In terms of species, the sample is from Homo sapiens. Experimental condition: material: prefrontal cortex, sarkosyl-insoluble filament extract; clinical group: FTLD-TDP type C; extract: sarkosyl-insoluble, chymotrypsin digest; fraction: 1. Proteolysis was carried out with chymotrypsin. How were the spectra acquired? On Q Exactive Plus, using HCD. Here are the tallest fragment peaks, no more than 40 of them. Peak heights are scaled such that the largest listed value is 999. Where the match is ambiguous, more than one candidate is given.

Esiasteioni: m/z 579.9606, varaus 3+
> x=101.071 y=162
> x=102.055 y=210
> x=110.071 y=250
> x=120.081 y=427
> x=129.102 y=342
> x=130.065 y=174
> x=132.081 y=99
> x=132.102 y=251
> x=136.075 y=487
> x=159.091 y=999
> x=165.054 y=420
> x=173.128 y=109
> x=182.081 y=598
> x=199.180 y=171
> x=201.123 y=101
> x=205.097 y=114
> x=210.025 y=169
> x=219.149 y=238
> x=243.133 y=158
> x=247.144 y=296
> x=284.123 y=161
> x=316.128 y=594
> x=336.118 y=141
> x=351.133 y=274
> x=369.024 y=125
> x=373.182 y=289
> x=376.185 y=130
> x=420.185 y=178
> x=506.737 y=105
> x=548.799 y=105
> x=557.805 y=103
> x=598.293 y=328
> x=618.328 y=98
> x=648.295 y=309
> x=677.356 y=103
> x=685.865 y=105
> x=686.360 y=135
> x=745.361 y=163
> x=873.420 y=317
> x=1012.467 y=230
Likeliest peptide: TRDPQFQKLQQWY
Match confidence: 0.99
Modifications: none; Molecular formula: C80H116N22O22; Calculated mass: 1736.8635 Da; Error: -2.0 ppm; Backbone bonds with an ion: 7 of 12; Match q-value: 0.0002; Protein: Glucose-6-phosphate isomerase (GPI, P06744); Protein positions: 5-17; Species: Homo sapiens; Measured neutral mass: 1736.860 Da; Stretches of unproven order: T1-D3, P4-Q5, K8-L9
Peak annotations:
> x=101.071 y=162 (immonium Q)
> x=102.055 y=210 (?)
> x=110.071 y=250 (?)
> x=120.081 y=427 (immonium F)
> x=129.102 y=342 (?)
> x=130.065 y=174 (?)
> x=132.081 y=99 (?)
> x=132.102 y=251 (?)
> x=136.075 y=487 (immonium Y)
> x=159.091 y=999 (immonium W)
> x=165.054 y=420 (?)
> x=173.128 y=109 (?)
> x=182.081 y=598 (y1)
> x=199.180 y=171 (?)
> x=201.123 y=101 (?)
> x=205.097 y=114 (?)
> x=210.025 y=169 (?)
> x=219.149 y=238 (?)
> x=243.133 y=158 (?)
> x=247.144 y=296 (?)
> x=284.123 y=161 (?)
> x=316.128 y=594 (?)
> x=336.118 y=141 (?)
> x=351.133 y=274 (?)
> x=369.024 y=125 (?)
> x=373.182 y=289 (b3)
> x=376.185 y=130 (?)
> x=420.185 y=178 (?)
> x=506.737 y=105 (?)
> x=548.799 y=105 (b9-18(2+))
> x=557.805 y=103 (b9(2+))
> x=598.293 y=328 (b5)
> x=618.328 y=98 (?)
> x=648.295 y=309 (?)
> x=677.356 y=103 (?)
> x=685.865 y=105 (b11(2+))
> x=686.360 y=135 (?)
> x=745.361 y=163 (b6)
> x=873.420 y=317 (b7)
> x=1012.467 y=230 (?)